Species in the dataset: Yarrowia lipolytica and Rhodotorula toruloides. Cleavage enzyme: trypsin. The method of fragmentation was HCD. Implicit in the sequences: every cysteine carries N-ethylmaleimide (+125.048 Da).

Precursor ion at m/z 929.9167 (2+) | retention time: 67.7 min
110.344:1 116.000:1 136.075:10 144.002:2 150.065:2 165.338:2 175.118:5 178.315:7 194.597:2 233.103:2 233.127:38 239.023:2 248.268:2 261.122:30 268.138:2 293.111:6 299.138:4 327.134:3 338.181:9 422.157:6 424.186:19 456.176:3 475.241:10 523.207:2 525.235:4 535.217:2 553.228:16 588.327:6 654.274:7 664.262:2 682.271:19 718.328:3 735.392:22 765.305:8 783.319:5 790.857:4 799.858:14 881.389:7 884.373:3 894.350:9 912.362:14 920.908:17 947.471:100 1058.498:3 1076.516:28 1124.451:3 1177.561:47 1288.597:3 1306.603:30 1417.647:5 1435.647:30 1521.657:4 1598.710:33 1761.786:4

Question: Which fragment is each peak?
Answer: {"175.118": "y1+ +R", "338.181": "y2+ +Y", "475.241": "y3+ +H", "588.327": "y4+ +L", "735.392": "y5+ +F", "947.471": "y7+ +PD", "1076.516": "y8+ +E", "1177.561": "y9+ +T", "1306.603": "y10+ +E", "1435.647": "y11+ +E", "718.328": "y11++", "1598.710": "y12+ +Y", "799.858": "y12++", "1761.786": "y13+ +Y", "881.389": "y13++", "261.122": "b2+ +PY", "424.186": "b3+ +Y", "553.228": "b4+ +E", "682.271": "b5+ +E", "783.319": "b6+ +T", "912.362": "b7+ +E", "1521.657": "b12+", "1058.498": "y8-H2O+", "1288.597": "y10-H2O+", "1417.647": "y11-H2O+", "790.857": "y12-H2O++", "535.217": "b4-H2O+", "664.262": "b5-H2O+", "765.305": "b6-H2O+", "894.350": "b7-H2O+", "233.127": "a2+", "525.235": "a4+", "654.274": "a5+", "920.908": "precursor-H2O++", "293.111": "internal YE", "299.138": "internal YY-CO", "327.134": "internal YY", "422.157": "internal YEE", "456.176": "internal YYE", "136.075": "imm. Y"}

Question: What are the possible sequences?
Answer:
- PYYEETEPDFLHYR (0.99)